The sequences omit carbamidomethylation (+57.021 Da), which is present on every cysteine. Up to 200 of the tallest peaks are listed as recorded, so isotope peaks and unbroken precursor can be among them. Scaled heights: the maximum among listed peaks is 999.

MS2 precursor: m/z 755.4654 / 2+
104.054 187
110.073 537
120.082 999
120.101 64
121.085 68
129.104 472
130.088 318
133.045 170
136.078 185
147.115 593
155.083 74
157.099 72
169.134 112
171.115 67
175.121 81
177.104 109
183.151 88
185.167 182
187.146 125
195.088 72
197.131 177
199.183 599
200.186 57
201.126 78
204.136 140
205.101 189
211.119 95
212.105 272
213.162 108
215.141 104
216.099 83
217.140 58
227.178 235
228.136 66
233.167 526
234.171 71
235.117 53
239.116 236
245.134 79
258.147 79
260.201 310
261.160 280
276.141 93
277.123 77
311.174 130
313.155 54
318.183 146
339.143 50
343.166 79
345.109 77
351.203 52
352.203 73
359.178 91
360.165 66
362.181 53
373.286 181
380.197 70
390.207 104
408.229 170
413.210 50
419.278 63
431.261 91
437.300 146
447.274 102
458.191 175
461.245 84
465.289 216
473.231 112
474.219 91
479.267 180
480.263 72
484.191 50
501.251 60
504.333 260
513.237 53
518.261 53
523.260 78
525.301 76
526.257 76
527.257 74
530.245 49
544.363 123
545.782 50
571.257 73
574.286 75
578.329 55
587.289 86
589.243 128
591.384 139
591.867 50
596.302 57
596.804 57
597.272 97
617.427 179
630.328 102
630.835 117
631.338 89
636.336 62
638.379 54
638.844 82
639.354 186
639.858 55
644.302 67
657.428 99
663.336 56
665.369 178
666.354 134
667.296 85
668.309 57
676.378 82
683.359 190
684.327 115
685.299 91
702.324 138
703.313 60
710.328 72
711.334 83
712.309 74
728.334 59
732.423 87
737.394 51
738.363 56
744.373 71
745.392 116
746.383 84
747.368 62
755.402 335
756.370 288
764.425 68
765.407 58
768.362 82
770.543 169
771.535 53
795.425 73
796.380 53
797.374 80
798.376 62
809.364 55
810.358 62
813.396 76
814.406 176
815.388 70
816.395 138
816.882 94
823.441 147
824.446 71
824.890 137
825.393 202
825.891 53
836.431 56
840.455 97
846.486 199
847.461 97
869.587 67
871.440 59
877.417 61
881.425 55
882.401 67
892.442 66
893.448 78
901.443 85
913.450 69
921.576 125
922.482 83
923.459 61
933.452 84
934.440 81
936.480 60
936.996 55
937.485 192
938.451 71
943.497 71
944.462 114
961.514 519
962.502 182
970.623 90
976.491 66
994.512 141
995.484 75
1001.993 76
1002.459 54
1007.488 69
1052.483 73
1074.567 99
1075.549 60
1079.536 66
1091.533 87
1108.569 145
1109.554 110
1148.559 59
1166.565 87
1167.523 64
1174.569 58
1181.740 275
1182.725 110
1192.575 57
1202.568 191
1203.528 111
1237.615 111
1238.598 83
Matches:
#1 LTNPNTVIILIGNK (99%)
Modified residues: none; Monoisotopic mass: 1508.8926 Da; Precursor mass error: +15.6 ppm; Share of listed intensity explained: 14%; Source protein: Ras-related protein Rab-14 (RAB14, P61106); Residues: 112-125; Precursor neutral mass: 1508.916 Da; Cleavage: one end was not made by the enzyme; Order taken from the database: L1-T2, P4-N5, V7-I8
Annotation: y_1 = 147.115; y_2 = 261.160; y_3 = 318.183; y_4 = 431.261; y_6 = 657.428; y_8 = 869.587; y_9 = 970.623; y_11 = 1181.740; y_11²⁺ = 591.384; b_2 = 215.141; y_1-H2O = 129.104; y_1-NH3 = 130.088; b_2-H2O = 197.131; b_3-H2O = 311.174; b_4-H2O = 408.229; b_5-NH3 = 523.260; a_2 = 187.146

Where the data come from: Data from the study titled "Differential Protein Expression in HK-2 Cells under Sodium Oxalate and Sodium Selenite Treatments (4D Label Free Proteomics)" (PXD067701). organism=Homo sapiens. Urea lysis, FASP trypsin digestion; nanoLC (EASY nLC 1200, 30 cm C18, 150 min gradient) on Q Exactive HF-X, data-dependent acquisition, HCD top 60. Experimental condition: strain: HK-2; material: cells. The peptides come from proteins digested with trypsin. Fragmentation mode: HCD.